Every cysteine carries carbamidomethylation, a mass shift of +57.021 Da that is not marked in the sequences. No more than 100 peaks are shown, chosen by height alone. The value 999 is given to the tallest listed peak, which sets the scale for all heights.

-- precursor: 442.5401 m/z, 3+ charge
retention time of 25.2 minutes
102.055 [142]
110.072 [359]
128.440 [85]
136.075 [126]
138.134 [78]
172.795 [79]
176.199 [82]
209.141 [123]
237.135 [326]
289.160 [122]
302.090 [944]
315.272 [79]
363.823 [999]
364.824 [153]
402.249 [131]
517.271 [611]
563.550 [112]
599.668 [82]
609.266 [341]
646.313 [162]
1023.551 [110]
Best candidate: HVAEGDAEDINR
Confidence: very high, 99%
Close rivals: none close
Mods: none
Matched intensity: 44%
Cleavages seen: 6 of 11
Precursor neutral mass: 1324.598 Da
Order not shown by the fragments: H1-V2, A3-D6, N11-R12
Peak labels: 517.27 [y4] | 110.07 [imm. H] | 609.27 [b6] | 237.14 [b2] | 646.31 [y5] | 102.06 [imm. E] | 402.25 [y3] | 209.14 [a2] | 289.16 [y2]

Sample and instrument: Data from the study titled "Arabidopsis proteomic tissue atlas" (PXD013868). Biological source: Arabidopsis thaliana. Recorded for this sample: strain: Columbia-0; genotype: wild type. Digest: trypsin. Spectra were acquired by HCD fragmentation; the instrument was Q Exactive HF.